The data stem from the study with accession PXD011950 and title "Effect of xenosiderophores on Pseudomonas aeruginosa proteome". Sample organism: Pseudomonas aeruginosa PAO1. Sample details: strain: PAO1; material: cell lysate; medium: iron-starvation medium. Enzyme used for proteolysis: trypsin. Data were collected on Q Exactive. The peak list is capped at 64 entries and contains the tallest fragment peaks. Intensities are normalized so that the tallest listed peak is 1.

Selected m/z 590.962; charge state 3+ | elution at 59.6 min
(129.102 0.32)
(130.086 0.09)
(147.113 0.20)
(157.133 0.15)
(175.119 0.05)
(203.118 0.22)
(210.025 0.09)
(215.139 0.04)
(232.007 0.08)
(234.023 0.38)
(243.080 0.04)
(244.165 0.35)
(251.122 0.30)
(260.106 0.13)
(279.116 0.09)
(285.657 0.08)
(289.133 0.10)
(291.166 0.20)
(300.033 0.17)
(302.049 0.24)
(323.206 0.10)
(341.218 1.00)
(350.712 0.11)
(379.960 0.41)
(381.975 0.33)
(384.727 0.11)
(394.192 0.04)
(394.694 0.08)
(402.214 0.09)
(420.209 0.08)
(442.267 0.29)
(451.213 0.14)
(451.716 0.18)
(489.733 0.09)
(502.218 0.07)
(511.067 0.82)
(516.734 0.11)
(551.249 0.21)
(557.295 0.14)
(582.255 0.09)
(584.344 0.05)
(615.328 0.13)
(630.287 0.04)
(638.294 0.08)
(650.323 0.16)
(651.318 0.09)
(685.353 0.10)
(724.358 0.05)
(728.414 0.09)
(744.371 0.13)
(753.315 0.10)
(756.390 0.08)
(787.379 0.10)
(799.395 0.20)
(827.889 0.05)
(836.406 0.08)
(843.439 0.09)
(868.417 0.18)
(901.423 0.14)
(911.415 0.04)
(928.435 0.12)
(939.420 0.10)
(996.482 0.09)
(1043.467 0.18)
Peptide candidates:
* VC[Carbamidomethyl]KLNIDENQDTPPK: 0.99
Modified residues: carbamidomethylation on C2
Elemental formula: C74H123N21O27S
Monoisotopic mass: 1769.8618 Da
Explained intensity: 37%
Backbone bonds with an ion: 12 of 14
Protein match: Thioredoxin (trxA, Q9X2T1)
Protein positions: 56-70
Species: Pseudomonas aeruginosa
Fragment matches: 129.10: y1-H2O | 130.09: y1-NH3 | 147.11: y1 | 244.17: y2 | 260.11: b2 | 323.21: y3-H2O | 341.22: y3 | 442.27: y4 | 557.30: y5 | 615.33: b5 | 685.35: y6 | 728.41: b6 | 756.39: y13^2 | 799.40: y7 | 827.89: y14-NH3^2 | 836.41: y14^2 | 843.44: b7 | 911.42: y8-NH3 | 928.44: y8 | 1043.47: y9